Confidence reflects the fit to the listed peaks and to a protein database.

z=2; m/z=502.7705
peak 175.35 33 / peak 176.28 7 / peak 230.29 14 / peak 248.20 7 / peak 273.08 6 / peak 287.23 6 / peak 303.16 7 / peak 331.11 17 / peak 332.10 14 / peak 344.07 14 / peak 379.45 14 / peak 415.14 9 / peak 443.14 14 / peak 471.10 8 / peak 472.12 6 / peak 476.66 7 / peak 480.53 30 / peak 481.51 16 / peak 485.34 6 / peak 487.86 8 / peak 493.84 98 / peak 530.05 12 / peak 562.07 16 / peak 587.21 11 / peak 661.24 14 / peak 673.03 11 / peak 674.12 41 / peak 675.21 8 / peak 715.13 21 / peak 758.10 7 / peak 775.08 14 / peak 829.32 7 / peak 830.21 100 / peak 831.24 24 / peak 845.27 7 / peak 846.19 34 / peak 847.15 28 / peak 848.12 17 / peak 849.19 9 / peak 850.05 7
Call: [TMT6plex]-NVSGQDR
Chance of being right: 0.95
Calculated mass: 1003.5250 Da | Precursor error: +1.5 ppm | Share of listed intensity explained: 48% | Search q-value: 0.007 | Taxon: Homo sapiens | Residues whose order the peaks leave open: none
Fragment ions: y5 at 562.07; y6 +V at 661.24; y6^2 at 331.11; b1 +[TMT6plex]-N at 344.07; b2 +V at 443.14; b3 +S at 530.05; b4 +G at 587.21; b5 +Q at 715.13; b6 +D at 830.21; a2 at 415.14; prec-18^2 at 493.84; b6 13C at 831.24

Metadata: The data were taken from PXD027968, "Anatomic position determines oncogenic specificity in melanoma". In terms of species, the sample is from Homo sapiens. The sample was digested using trypsin. Acquisition details: instrument Orbitrap Fusion Lumos, fragmentation CID. MS2 resolution: low (0.5 m/z tolerance).